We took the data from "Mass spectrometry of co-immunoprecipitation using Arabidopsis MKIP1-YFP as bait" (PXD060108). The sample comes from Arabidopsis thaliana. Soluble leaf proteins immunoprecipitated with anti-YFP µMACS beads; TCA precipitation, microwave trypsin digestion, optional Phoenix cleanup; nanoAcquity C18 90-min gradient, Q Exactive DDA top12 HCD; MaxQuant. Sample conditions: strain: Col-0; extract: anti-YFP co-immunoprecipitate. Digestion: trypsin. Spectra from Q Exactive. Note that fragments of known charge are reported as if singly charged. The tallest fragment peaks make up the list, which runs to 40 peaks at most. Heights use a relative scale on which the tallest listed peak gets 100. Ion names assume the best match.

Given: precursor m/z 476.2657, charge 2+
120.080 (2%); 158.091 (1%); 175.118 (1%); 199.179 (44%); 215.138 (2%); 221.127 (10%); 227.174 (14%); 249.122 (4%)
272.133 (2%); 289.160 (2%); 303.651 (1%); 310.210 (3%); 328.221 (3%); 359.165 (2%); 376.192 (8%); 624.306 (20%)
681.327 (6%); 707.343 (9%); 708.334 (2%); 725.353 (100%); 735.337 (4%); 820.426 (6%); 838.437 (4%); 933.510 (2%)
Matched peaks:
- 175.12: y1
- 289.16: y3
- 376.19: y4
- 624.31: y6
- 725.35: y7
- 838.44: y8
- 227.17: b2
- 328.22: b3
- 158.09: y1-17
- 272.13: y3-17
- 359.17: y4-17
- 303.65: y6-18^2
- 707.34: y7-18
- 708.33: y7-17
- 820.43: y8-18
- 310.21: b3-18
- 199.18: a2
- 215.14: int IT
- 221.13: int TF-28
- 249.12: int TF
- 120.08: immonium F
ID: LITFTSGGR (0.99)
Modified residues: none | Mass error: -1.8 ppm | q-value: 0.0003 | Stretches of unproven order: F4-T5